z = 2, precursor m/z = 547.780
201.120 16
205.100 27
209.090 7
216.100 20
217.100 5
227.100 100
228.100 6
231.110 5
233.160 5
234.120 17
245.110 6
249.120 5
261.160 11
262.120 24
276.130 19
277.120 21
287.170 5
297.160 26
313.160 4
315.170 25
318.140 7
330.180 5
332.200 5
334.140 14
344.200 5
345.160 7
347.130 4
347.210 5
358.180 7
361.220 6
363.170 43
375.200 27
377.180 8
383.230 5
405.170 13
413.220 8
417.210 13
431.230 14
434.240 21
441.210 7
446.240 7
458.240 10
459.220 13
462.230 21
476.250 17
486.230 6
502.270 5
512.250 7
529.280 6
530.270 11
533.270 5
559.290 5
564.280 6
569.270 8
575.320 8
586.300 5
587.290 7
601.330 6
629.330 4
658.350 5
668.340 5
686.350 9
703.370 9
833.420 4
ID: VTNFLAGFEP (near certain)
Formula: C52H75N11O15
Matched intensity: 38%
Peptide ends: one end was not made by the enzyme
Stretches of unproven order: V1-T2, A6-G7, E9-P10
Peaks accounted for: 201.120 b2 | 227.100 y2-H2O | 245.110 y2 | 276.130 AGF internal | 287.170 a3 | 297.160 b3-H2O | 315.170 b3 | 375.200 NFL internal | 405.170 AGFE internal | 462.230 b4 | 575.320 b5 | 629.330 b6-NH3 | 686.350 b7-NH3 | 703.370 b7 | 833.420 b8-NH3

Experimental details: Derived from Rattus norvegicus. The proteins were cleaved with trypsin. Measurements were performed with Q Exactive HF-X as the instrument.